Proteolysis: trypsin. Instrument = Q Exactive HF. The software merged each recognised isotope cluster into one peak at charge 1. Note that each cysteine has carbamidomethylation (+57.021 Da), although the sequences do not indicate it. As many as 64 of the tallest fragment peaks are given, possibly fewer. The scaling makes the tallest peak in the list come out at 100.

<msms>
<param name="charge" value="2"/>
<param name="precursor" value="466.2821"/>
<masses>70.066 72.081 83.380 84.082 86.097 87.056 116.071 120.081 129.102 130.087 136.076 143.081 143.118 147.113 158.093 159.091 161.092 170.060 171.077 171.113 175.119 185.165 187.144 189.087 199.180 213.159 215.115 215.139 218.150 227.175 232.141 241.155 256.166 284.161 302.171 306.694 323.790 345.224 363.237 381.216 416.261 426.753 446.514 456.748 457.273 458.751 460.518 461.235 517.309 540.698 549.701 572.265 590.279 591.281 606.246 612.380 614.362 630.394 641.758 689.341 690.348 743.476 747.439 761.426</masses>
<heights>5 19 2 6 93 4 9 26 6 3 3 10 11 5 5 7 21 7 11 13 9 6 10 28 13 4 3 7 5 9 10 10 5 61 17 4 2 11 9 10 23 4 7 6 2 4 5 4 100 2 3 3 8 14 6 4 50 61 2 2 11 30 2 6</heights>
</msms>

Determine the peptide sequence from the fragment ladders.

Precursor at m/z 466.2821 and 2+, hence neutral mass 930.550 Da.

y ladder (C-terminus first), start = water + proton (19.018):
y1 175.119: +156.101 = R
y2 232.141: +57.022 = G
y3 345.224: +113.083 = L/I
y4 416.261: +71.037 = A
y5 517.309: +101.048 = T
y6 630.394: +113.085 = L/I
y7 743.476: +113.082 = L/I
The whole peptide (MH+) lies 188.08 above the last y ion, matching tentatively G + M, or S + T, order unknown

b series, N-terminal end first, starting from the mass of a proton (1.007):
b2 189.087: +188.080 = tentatively G + M, or S + T, order unknown
b3 302.171: +113.084 = L/I

Partial sequence: [188.080]LLTALGR. L = Leu or Ile.

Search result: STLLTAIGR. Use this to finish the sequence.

ST weighs 188.080, for the gap of 188.080.
Peptide mass: 930.550 Da (calculated).

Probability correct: 0.99
Labelled peaks:
175.119 → y1
232.141 → y2
345.224 → y3
416.261 → y4
517.309 → y5
630.394 → y6
743.476 → y7
189.087 → b2
302.171 → b3
158.093 → y1-NH3
215.115 → y2-NH3
612.380 → y6-H2O
306.694 → y6-H2O^2
363.237 → y7-H2O^2
171.077 → b2-H2O
284.161 → b3-H2O
161.092 → a2
457.273 → p-H2O^2
143.118 → int. IG-CO
171.113 → int. IG
187.144 → int. TL-CO
199.180 → int. LL-CO
215.139 → int. TL
227.175 → int. LL
86.097 → immonium L/I